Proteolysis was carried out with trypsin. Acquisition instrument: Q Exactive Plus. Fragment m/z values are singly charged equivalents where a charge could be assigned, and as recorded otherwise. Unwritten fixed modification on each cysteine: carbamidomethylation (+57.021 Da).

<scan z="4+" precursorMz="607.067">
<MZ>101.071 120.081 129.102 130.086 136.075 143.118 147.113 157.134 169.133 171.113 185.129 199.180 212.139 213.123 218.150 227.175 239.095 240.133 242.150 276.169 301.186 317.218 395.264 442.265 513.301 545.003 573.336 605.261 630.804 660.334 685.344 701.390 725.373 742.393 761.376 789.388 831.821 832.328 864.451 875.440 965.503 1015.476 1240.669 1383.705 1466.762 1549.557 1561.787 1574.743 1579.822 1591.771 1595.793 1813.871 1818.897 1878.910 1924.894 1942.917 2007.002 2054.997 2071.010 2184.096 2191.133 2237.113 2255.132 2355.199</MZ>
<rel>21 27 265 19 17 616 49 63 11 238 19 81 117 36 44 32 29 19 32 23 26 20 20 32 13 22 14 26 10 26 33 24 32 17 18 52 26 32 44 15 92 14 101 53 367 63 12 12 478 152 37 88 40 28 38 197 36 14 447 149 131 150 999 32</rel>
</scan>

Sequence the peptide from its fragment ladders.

With a charge of 4+, the precursor at m/z 607.067 amounts to 2424.239 Da as a neutral molecule.

The y ions, taken from the C-terminus, build up from water plus a proton (19.018):
y1 147.113: +128.095 = K
y2 218.150: +71.037 = A
y3 317.218: +99.068 = V
y5 573.336: +256.118 = a gap consistent with Q + Q
y6 701.390: +128.054 = Q
y7 864.451: +163.061 = Y
y8 965.503: +101.052 = T
y10 1240.669: +275.166 = tentatively F + K, order unknown
y12 1466.762: +226.093 = tentatively E + P, order unknown
y13 1595.793: +129.031 = E
y15 1813.871: +218.078 = tentatively A + M(+15.99), or M + S, order unknown
y16 1942.917: +129.046 = E
y17 2071.010: +128.093 = K
y18 2184.096: +113.086 = L/I
y19 2255.132: +71.036 = A
Last y ion to whole peptide (MH+): 170.11 = tentatively A + V, or G + L/I, order unknown

The b ions, taken from the N-terminus, build up from a proton (1.007):
b2 171.113: +170.106 = tentatively A + V, or G + L/I, order unknown
b3 242.150: +71.037 = A
b? 1561.787: +1319.637 = a gap, not read here

Combined: <gap 170.106>ALKE<gap 218.078>E<gap 226.093><gap 275.166>TYQ<gap 256.118>VAK. These steps give only the mass of each gap. Any L could be I.

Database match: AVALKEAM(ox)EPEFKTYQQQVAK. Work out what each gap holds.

Gap 170.106 -> AV (170.106)
Gap 218.078 -> AM(ox) (218.073)
Gap 226.093 -> PE (226.095)
Gap 275.166 -> FK (275.163)
Gap 256.118 -> QQ (256.117)
Calculated mass 2424.236 Da; observed 2424.239 Da.

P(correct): 99%
Marked peaks:
  147.113 y1
  218.150 y2
  317.218 y3
  573.336 y5
  701.390 y6
  864.451 y7
  965.503 y8
  1240.669 y10
  1466.762 y12
  1595.793 y13
  1813.871 y15
  1942.917 y16
  2071.010 y17
  2184.096 y18
  2255.132 y19
  171.113 b2
  242.150 b3
  1561.787 b14
  129.102 y1-18
  130.086 y1-17
  725.373 y12-17(2+)
  1878.910 y16-64
  1924.894 y16-18
  2007.002 y17-64
  2191.133 y19-64
  2237.113 y19-18
  143.118 a2
  157.134 int AL-28
  185.129 int AL
  276.169 int FK
  442.265 int ALKE
  101.071 imm(Q)
  120.081 imm(F)
  136.075 imm(Y)